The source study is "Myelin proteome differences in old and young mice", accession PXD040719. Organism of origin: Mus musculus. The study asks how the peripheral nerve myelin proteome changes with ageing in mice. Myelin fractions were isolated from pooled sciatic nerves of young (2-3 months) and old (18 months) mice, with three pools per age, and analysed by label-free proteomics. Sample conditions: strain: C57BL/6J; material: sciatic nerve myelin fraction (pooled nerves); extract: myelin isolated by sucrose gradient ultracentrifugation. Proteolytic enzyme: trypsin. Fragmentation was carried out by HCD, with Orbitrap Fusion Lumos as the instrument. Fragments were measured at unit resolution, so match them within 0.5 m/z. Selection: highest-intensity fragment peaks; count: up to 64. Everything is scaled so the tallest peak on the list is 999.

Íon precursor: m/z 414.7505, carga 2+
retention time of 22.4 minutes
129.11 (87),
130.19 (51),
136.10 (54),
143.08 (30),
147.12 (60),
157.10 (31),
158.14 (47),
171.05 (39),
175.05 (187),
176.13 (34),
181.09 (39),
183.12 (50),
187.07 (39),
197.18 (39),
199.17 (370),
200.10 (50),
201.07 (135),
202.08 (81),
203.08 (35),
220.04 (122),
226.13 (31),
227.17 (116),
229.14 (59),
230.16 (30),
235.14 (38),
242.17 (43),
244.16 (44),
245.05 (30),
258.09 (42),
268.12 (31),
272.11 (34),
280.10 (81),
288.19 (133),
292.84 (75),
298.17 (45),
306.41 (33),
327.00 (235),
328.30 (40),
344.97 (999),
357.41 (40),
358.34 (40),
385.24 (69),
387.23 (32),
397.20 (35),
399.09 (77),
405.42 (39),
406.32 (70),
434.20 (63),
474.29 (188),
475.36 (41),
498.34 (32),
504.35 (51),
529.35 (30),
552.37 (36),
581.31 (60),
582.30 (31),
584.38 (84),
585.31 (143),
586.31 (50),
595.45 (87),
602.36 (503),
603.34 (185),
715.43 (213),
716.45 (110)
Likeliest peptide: LIQEGLR, 50%; or LLQEGLR, 50%
What each peak is, taking the likeliest candidate: y1 175.05, y2 288.19, y4 474.29, y5 602.36, y6 715.43, b2 227.17, y1-H2O 157.10, y5-H2O 584.38, y5-NH3 585.31, a2 199.17, y4 isotope 475.36, y5-NH3 isotope 586.31, y5 isotope 603.34, y6 isotope 716.45